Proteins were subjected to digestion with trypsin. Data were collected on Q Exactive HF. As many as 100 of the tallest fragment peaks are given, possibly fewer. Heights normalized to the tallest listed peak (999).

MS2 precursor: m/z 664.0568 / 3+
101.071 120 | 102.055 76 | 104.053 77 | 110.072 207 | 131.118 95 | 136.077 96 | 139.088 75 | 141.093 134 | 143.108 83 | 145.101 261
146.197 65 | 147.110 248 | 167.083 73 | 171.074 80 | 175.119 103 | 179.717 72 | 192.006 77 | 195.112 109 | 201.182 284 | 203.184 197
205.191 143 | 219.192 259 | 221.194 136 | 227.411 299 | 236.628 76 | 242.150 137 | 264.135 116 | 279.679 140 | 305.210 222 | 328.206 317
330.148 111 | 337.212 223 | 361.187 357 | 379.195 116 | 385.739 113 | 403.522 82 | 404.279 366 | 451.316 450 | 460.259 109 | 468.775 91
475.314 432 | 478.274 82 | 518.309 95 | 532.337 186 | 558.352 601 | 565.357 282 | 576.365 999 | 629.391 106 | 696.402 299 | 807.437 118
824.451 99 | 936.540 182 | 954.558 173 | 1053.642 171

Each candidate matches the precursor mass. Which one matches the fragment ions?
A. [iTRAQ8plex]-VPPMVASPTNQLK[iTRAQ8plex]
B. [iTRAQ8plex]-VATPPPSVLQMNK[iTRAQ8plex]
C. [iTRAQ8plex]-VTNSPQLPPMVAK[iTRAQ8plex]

The answer is B. The b and y ions that match come to 2 for A, 9 for B and 2 for C.

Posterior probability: 0.99
Interpreted peaks: 576.365 b3; 558.352 b3-H2O; 451.316 y1; 475.314 b2; 404.279 b1; 696.402 y3; 565.357 y2; 305.210 whole tag; 936.540 b7-H2O; 954.558 b7; 1053.642 b8; 242.150 int(LQ); 101.071 Imm-Q; 807.437 y4-NH3; 379.195 int(PPPS); 195.112 int(PP); 824.451 y4; 104.053 Imm-M